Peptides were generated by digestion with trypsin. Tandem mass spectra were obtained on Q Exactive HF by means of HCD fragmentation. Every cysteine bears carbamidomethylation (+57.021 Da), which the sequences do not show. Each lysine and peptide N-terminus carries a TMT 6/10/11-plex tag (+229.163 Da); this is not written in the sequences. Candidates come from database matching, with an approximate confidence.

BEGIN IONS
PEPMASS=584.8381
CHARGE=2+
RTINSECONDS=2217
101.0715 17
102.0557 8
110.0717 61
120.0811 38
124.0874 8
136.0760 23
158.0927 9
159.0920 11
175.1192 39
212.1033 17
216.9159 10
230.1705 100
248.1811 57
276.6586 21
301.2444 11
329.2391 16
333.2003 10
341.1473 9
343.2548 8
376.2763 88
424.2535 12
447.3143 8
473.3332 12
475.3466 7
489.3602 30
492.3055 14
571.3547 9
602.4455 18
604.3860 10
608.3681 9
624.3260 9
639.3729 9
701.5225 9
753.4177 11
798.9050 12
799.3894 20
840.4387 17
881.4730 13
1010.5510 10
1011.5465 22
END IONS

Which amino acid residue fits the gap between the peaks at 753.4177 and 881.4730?
With a residue mass of 128.0586, glutamine (Q) matches the gap of 128.0553.

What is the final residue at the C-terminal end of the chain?
Arginine, written R.

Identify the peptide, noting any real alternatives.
{"VYFNQLR": "99%"}

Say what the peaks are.
101.0715,immonium Q
120.0811,immonium F
136.0760,immonium Y
158.0927,y1-NH3
175.1192,y1
230.1705,tag ion
301.2444,a1
329.2391,b1
492.3055,b2
639.3729,b3
753.4177,b4
840.4387,y6
881.4730,b5

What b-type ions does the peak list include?
b1, b2, b3, b4 and b5.

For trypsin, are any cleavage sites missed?
No, none.

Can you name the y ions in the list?
y1 and y6.

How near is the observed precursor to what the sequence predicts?
With a calculated m/z of 584.8374, the error comes to +1.1 ppm.